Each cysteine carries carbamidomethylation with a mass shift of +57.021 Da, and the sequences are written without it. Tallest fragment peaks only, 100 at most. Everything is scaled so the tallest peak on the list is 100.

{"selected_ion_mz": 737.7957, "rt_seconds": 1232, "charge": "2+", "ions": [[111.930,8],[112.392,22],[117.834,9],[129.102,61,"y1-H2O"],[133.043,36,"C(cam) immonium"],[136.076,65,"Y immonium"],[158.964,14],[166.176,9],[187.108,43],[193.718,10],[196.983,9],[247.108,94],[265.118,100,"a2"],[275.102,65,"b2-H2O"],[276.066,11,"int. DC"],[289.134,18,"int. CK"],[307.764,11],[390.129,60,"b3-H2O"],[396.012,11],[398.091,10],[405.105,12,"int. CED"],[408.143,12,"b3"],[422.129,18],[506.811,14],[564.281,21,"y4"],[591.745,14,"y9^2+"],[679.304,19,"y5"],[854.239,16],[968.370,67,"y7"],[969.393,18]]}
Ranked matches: {"EYDVCEDCKEK": "99%"}
Modifications: only the fixed ones | Backbone bonds with an ion: 5 of 10 | Protein match: Uncharacterized protein (TPE_1434, S6A8J3) | Position in protein: 27-37 | Measured neutral mass: 1473.577 Da

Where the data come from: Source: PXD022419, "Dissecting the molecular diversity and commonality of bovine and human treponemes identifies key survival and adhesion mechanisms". The digesting enzyme was trypsin. Spectra from Q Exactive.